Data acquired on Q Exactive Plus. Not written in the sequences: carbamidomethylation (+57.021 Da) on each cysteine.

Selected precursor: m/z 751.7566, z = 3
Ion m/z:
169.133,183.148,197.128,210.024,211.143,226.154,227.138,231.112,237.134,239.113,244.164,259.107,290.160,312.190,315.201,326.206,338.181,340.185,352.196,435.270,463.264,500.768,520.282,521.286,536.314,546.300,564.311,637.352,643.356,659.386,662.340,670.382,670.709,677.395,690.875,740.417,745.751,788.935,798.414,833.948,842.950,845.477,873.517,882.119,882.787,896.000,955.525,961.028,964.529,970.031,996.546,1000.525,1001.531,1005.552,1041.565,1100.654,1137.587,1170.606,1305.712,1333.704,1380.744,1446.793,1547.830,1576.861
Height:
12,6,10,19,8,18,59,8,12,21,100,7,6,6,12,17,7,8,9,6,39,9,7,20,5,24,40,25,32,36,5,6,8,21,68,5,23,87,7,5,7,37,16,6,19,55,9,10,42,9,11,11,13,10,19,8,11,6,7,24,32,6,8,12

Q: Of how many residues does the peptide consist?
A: The peptide is 21 residues long.

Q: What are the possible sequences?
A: (ac)-AIVHTLPVPLEPARETATAPK
Estimated probability: 99%

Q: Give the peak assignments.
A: 244.164 y2, 315.201 y3, 1041.565 y10, 521.286 y10(2+), 1170.606 y11, 1576.861 y15, 788.935 y15(2+), 845.477 y16(2+), 896.000 y17(2+), 964.529 y18(2+), 643.356 y18(3+), 227.138 b2, 326.206 b3, 463.264 b4, 564.311 b5, 677.395 b6, 873.517 b8, 970.031 b18(2+), 1005.552 b19(2+), 226.154 y2-H2O, 955.525 y18-H2O(2+), 546.300 b5-H2O, 659.386 b6-H2O, 961.028 b18-H2O(2+), 996.546 b19-H2O(2+), 435.270 a4, 536.314 a5, 745.751 parent-H2O(3+), 169.133 internal PV-CO, 183.148 internal LP-CO, 197.128 internal PV, 211.143 internal LP, 237.134 internal VH, 239.113 internal HT, 312.190 internal TLP, 338.181 internal VHT, 340.185 internal PLE, 352.196 internal HTL